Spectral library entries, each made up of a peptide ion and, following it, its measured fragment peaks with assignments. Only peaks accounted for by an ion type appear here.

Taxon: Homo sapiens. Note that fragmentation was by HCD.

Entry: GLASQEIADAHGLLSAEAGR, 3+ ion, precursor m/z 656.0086
<peaks>
ion 110.072: 41 imm. H;
ion 129.067: 6 int AG;
ion 143.119: 100 a2;
ion 158.093: 13 y1-NH3;
ion 159.077: 14 int AS;
ion 171.114: 51 b2;
ion 173.130: 5 int LS-CO;
ion 175.120: 32 y1;
ion 183.114: 5 int LS-H2O;
ion 201.125: 12 int LS;
ion 209.105: 14 int AH;
ion 216.099: 27 int SQ;
ion 242.152: 16 b3;
ion 258.110: 14 int QE;
ion 285.169: 13 y3-H2O;
ion 303.179: 37 y3;
ion 345.143: 16 int SQE;
ion 432.225: 12 y4;
ion 503.260: 17 y5;
ion 505.777: 11 y10 2+;
ion 590.293: 58 y6;
ion 634.320: 8 y13 2+;
ion 690.873: 6 y14 2+;
ion 703.379: 50 y7;
ion 816.463: 17 y8;
ion 855.476: 21 y9-H2O;
ion 873.483: 81 y9;
ion 1010.543: 37 y10;
ion 1081.587: 28 y11;
ion 1196.610: 6 y12;
ion 1267.658: 10 y13
</peaks>
Conf.: 0.99